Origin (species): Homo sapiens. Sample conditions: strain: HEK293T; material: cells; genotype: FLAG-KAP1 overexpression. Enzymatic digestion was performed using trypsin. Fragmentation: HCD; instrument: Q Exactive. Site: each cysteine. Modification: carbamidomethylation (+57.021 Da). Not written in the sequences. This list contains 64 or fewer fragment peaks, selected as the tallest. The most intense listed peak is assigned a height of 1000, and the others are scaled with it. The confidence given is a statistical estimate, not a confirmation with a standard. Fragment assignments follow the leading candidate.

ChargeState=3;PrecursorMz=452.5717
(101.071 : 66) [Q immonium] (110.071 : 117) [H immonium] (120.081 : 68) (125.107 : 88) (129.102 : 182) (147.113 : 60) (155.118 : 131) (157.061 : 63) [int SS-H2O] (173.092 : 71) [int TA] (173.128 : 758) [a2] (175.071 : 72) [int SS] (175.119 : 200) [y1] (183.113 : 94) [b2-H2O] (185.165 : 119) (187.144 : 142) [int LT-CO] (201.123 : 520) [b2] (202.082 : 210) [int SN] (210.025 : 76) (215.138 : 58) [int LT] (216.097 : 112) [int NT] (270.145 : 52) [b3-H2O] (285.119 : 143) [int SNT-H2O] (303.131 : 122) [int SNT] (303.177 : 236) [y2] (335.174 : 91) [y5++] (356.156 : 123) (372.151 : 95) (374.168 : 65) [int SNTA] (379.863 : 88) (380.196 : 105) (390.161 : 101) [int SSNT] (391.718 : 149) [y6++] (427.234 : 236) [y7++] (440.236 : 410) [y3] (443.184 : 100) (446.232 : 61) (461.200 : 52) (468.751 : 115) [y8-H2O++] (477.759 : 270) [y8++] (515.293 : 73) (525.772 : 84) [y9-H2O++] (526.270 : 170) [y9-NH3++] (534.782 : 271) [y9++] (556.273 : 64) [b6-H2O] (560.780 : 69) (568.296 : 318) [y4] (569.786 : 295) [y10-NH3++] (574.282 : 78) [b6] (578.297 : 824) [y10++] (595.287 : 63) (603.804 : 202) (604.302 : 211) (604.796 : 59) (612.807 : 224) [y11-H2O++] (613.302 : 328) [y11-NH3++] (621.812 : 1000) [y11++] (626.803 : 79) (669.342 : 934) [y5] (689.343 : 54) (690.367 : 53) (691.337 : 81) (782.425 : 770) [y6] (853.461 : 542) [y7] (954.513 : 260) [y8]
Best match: LSSNTALTQHQR
Est. probability: 99%
Mods: none
Precursor mass error: -1.5 ppm
Bond coverage: 11 of 11
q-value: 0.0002
Stretches of unproven order: none